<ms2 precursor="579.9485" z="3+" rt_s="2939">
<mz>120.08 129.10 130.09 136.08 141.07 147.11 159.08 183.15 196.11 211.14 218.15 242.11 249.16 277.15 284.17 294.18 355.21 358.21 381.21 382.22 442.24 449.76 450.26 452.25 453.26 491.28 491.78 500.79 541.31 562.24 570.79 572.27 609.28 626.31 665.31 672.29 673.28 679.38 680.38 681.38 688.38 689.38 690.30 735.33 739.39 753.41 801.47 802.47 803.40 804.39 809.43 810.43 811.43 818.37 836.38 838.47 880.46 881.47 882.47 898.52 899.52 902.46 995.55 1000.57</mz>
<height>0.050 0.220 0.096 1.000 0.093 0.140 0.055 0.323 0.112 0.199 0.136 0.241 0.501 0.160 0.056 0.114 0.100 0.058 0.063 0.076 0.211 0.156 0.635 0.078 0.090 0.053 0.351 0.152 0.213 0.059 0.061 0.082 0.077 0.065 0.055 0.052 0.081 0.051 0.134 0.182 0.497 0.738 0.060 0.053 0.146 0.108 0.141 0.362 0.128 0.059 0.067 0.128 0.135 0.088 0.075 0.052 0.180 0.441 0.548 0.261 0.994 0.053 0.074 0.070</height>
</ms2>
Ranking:
- DKEQAYTVIQMM[Oxidation]HK (60%)
- DKEQAYTVIQM[Oxidation]MHK (40%)
Protein: Peptidase, M16 family (PBR_1208, D8DZ96); Residues: 275-288; Organism: Segatella baroniae
Labelled peaks (first sequence):
136.08 immonium Y
242.11 b4-H2O^2
129.10 y1-H2O
739.39 y6-CH4SO
147.11 y1
803.40 y6
130.09 y1-NH3
818.37 b7-H2O
572.27 b5
673.28 y5-NH3
836.38 b7
626.31 y5-CH4SO
690.30 y5
562.24 y4
284.17 y2
735.33 b6
902.46 y7

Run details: The sample analysed here came from Segatella baroniae B14. Experimental condition: strain: B14; material: cells; medium: M2-B. Cleaved with trypsin. Fragmentation: HCD; instrument: Q Exactive HF.